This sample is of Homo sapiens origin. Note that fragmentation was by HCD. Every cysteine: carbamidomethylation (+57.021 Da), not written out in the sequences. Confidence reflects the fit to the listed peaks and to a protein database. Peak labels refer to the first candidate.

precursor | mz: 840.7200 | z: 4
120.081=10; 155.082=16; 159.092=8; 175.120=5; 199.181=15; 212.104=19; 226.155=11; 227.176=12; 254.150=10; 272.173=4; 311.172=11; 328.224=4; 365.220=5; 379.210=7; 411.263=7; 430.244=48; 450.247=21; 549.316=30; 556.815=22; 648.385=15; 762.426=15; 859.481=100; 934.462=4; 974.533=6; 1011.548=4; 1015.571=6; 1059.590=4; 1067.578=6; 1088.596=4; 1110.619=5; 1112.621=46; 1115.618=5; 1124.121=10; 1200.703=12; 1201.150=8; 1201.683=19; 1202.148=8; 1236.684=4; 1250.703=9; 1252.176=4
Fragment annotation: 175.120 [y1 +R] | 379.210 [y3 +GF] | 450.247 [y4 +A] | 549.316 [y5 +V] | 648.385 [y6 +V] | 762.426 [y7 +N] | 859.481 [y8 +P] | 430.244 [y8^2] | 1015.571 [y10 +GV] | 1112.621 [y11 +P] | 556.815 [y11^2] | 1115.618 [b17-H2O^2] | 155.082 [internal PG] | 199.181 [internal LL-CO] | 212.104 [internal PN] | 227.176 [internal LL] | 254.150 [internal PGV] | 311.172 [internal VPN] | 120.081 [imm F] | 159.092 [imm W]
Potential peptides:
- RSFYRHKLLKWWAQSFLPGVPNVVAGFR (high)
Modified residues: none; Chemical formula: C162H239N45O34; Calculated mass: 3358.8356 Da; Intensity explained: 75%; Bond coverage: 9 of 27; Organism: Homo sapiens; Measured neutral mass: 3358.851 Da; Residues the ladder does not order: R1-L17, G19-V20, G26-F27